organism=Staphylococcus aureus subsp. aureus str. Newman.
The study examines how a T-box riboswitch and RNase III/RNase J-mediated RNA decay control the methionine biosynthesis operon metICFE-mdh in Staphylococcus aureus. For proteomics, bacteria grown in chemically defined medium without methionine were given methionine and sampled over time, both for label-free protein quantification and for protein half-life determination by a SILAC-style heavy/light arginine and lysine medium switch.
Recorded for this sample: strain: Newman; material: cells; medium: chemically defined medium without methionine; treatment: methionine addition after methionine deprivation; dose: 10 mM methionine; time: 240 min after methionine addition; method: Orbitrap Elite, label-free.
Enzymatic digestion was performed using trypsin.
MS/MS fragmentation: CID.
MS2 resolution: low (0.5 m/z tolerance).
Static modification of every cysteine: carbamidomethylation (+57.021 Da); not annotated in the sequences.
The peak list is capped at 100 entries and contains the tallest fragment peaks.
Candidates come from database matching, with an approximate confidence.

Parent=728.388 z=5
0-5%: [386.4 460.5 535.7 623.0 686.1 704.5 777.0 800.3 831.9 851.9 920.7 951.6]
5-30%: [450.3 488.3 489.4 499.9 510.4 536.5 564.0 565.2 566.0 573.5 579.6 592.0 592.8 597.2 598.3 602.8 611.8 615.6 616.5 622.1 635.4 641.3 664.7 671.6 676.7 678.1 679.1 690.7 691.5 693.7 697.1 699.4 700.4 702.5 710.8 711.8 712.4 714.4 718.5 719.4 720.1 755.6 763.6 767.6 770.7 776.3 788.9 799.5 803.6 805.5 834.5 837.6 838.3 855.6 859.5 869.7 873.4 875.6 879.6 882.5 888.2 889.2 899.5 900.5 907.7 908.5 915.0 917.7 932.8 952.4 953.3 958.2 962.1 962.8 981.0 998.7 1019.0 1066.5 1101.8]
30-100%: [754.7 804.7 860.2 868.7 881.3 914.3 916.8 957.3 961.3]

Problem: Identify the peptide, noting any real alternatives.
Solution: RFALPNAEVMIHQPLGGAQGQATEIEIAANHILK (confidence 0.99)

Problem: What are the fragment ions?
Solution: y26^3+ at 914.3 | y19^2+ at 961.3 | y15^2+ at 804.7 | y25^3+ or b8-H2O at 881.3 | y16^2+ at 868.7 | b13^2+ at 754.7 | y27^3+ at 957.3 | b17^2+ at 916.8 | b4 at 488.3 | y19^3+ at 641.3 | b16^2+ at 888.2 | b6 at 699.4 | b8 at 899.5 | b9^2+ at 499.9 | b11^2+ or y18^3+ at 622.1 | b8^2+ at 450.3 | y21^2+ at 1066.5 | b4 M+1 at 489.4 | b6 M+1 at 700.4 | y8 at 879.6 | b8 M+1 at 900.5 | y4 at 510.4

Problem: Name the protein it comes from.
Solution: ATP-dependent Clp protease proteolytic subunit (clpP, A6QF76), residues 112 to 145.

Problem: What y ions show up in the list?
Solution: y4, y8, y15, y16, y19, y21, y26 and y27.

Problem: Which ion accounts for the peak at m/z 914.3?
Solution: The ion observed at m/z 914.3 is y26^3+. It represents the last 26 residues (VMIHQPLGGAQGQATEIEIAANHILK), charge 3+.